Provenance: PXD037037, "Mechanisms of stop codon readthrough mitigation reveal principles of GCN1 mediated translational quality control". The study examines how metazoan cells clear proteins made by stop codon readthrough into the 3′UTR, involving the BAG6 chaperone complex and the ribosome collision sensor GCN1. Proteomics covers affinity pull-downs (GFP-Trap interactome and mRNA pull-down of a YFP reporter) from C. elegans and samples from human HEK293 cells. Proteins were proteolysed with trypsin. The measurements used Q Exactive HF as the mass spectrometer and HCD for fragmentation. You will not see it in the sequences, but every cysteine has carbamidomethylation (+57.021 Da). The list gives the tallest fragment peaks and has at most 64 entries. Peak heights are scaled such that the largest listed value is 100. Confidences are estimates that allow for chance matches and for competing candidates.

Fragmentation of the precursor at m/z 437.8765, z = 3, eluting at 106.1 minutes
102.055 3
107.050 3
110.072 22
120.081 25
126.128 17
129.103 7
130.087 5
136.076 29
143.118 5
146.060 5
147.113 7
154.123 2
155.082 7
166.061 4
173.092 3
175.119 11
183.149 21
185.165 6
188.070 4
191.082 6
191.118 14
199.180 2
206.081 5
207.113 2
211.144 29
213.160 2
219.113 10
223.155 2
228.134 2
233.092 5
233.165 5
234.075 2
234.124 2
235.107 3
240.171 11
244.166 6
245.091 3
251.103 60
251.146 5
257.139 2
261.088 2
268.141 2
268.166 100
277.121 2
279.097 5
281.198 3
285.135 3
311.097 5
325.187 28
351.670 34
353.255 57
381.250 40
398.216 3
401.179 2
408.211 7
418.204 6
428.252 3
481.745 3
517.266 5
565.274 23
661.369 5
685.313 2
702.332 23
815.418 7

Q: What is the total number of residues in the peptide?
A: Peptide length = 10 residues.

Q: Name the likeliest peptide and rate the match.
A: {"DYAFIHFNER": 0.99}

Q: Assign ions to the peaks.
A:
mz,ion
102.055,immonium E
110.072,immonium H
120.081,immonium F
136.076,immonium Y
175.119,y1
251.103,a2
261.088,b2-H2O
279.097,b2
351.670,y5++
398.216,int. FIH
401.179,y3-NH3
408.211,y6++
418.204,y3
481.745,y7++
517.266,y8++
565.274,y4
702.332,y5
815.418,y6

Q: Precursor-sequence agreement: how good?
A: The calculated m/z comes out at 437.8754, for an error of +2.5 ppm.

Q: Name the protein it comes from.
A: RRM domain-containing protein (hrpr-1, Q9NLD1, Caenorhabditis elegans), residues 411 to 420.

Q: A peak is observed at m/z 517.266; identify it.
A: m/z 517.266 corresponds to y8++, i.e. the last 8 residues (AFIHFNER), charge 2+.